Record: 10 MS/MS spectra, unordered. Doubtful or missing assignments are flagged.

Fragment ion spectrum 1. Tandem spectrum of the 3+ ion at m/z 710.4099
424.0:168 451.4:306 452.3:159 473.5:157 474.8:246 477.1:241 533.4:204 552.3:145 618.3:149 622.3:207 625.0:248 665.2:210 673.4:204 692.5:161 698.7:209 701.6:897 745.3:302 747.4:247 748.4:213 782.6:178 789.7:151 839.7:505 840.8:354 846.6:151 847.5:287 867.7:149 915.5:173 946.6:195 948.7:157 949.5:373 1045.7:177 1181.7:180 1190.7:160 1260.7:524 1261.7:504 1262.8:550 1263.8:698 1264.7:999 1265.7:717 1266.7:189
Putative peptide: [TMTpro]-M[Oxidation]GITLIDLSWDIK[TMTpro], probability 0.30; else [TMTpro]-AGC[Carbamidomethyl]AVTSLLASELTK[TMTpro], probability 0.15
Different peptides fit this precursor.
Interpreted peaks (best match): 451.4 [y1], 477.1 [y5++], 533.4 [y6++], 622.3 [b3], 839.7 [y12++], 847.5 [y4-H2O], 949.5 [b6], 1264.7 [b9], 1265.7 [b9 iso1]

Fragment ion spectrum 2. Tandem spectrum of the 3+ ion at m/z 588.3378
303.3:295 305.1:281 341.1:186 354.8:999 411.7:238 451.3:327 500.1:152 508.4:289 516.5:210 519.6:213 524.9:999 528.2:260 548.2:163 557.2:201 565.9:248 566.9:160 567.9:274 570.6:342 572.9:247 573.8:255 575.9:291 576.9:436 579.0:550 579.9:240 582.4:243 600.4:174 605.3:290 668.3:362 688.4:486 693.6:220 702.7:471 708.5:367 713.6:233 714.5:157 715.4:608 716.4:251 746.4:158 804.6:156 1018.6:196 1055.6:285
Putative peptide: [TMTpro]-VPITPENPC[Carbamidomethyl]K[TMTpro], probability 0.70
Interpreted peaks: 354.8 [y3++], 451.3 [y1], 519.6 [b7-H2O++], 524.9 [y6++], 528.2 [b7++], 567.9 [b8-H2O++], 576.9 [b8++], 582.4 [parent-H2O+++], 708.5 [y3], 715.4 [b4], 716.4 [b4 iso1], 1055.6 [b7]

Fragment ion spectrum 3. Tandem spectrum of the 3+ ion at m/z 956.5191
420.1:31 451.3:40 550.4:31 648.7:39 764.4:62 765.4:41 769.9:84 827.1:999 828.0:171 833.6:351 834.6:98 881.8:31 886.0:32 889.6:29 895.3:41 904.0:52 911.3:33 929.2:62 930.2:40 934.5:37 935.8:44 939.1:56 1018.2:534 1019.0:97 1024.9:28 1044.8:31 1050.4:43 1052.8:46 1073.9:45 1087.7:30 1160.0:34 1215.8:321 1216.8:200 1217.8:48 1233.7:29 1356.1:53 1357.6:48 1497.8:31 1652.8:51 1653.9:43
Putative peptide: [TMTpro]-DTQDFIRDLEDPGIDPSVVK[TMTpro], probability 0.98
Interpreted peaks: 420.1 [b1], 451.3 [y1], 550.4 [y2], 764.4 [b4], 769.9 [b10++], 827.1 [b11++], 833.6 [y5], 834.6 [y5 iso1], 904.0 [b13++], 911.3 [b5], 1018.2 [b15++], 1052.8 [y16++], 1215.8 [y9], 1216.8 [y9 iso1], 1652.8 [b11], 1653.9 [b11 iso1]

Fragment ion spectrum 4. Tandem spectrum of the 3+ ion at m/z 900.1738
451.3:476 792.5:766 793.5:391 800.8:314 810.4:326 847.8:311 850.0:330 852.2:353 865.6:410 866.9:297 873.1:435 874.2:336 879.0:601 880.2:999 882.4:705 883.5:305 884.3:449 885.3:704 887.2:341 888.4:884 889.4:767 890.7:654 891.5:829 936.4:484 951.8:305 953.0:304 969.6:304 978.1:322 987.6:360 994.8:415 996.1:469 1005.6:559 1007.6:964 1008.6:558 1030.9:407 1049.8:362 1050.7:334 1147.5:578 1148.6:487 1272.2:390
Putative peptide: no reliable match

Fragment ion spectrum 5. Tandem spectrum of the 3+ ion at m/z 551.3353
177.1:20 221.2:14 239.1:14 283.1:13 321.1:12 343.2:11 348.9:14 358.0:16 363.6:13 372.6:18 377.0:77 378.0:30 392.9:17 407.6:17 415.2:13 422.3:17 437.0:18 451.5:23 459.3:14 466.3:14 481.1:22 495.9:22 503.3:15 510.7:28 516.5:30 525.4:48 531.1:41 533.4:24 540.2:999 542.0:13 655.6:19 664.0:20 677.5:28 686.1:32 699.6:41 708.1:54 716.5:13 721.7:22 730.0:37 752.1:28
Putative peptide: no peptide assigned

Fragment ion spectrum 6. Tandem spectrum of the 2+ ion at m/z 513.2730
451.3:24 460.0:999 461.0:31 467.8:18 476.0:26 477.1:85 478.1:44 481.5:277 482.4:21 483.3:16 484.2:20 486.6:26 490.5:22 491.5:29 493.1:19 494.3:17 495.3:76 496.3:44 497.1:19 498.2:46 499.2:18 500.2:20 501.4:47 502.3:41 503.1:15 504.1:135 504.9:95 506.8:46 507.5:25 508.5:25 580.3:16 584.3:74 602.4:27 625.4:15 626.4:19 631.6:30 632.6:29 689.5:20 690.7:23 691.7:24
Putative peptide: none found

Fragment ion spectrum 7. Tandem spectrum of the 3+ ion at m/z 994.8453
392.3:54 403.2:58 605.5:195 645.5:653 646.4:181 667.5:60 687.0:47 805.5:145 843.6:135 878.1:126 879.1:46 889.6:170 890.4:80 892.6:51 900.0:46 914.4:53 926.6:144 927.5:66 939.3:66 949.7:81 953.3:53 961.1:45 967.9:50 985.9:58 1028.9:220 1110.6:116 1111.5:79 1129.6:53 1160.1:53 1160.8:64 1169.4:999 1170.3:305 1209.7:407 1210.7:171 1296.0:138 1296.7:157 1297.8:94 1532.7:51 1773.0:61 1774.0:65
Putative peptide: unidentified

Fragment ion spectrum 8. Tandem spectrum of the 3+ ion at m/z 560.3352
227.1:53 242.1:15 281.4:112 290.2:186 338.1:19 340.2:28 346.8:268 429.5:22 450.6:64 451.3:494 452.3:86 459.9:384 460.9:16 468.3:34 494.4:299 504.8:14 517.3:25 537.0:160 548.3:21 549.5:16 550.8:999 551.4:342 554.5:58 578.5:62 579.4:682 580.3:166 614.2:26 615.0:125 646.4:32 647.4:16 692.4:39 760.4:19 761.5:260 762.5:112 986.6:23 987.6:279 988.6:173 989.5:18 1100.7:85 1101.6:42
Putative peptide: unassigned

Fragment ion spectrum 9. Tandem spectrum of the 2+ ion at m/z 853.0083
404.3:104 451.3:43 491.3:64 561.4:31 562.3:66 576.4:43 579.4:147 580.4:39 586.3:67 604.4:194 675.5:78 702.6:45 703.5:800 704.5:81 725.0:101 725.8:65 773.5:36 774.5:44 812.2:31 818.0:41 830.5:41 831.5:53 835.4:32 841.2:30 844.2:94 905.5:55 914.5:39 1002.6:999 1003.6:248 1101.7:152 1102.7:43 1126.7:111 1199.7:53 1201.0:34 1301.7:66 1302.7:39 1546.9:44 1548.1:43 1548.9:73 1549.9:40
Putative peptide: [TMTpro]-VSIVPGPGDQK[TMTpro], probability 0.98
Interpreted peaks: 404.3 [b1], 451.3 [y1], 491.3 [b2], 561.4 [y2-H2O], 562.3 [y2-NH3], 576.4 [a3], 579.4 [y2], 580.4 [y2 iso1], 586.3 [b3-H2O], 604.4 [b3], 675.5 [a4], 703.5 [b4], 704.5 [b4 iso1], 830.5 [y5-H2O], 831.5 [y5-NH3], 844.2 [parent-H2O++], 905.5 [y6], 1002.6 [y7], 1003.6 [y7 iso1], 1101.7 [y8], 1102.7 [y8 iso1], 1126.7 [b9], 1301.7 [y10], 1302.7 [y10 iso1]

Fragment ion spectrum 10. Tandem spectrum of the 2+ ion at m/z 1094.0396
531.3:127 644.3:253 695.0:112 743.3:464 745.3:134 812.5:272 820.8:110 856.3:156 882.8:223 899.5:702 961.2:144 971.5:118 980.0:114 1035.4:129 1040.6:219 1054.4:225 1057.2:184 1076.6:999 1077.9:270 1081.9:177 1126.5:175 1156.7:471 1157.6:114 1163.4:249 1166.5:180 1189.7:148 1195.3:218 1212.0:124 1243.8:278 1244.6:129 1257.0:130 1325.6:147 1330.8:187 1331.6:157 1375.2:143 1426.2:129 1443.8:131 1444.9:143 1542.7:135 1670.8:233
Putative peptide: unassigned

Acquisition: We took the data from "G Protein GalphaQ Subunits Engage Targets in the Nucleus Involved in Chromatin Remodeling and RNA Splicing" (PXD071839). The biological source of the sample is Homo sapiens. Biotin labeling (500 µM, 1 h), streptavidin pulldown, on-bead trypsin digestion, TMT10plex labeling, high-pH reversed-phase fractionation into 8 fractions; nano-LC C18 on Orbitrap Fusion with multinotch SPS-MS3; Proteome Discoverer 2.4. Recorded for this sample: strain: HEK293A; material: cells; extract: streptavidin pulldown of biotinylated proteins; multiplexed conditions: Galphaq(Q209L)-TurboID, Galphaq(wild type)-TurboID, TurboID-CaaX control. Cleaved with trypsin. The instrument was Orbitrap Fusion, and the fragmentation method was CID. Fragment tolerance: 0.5 m/z.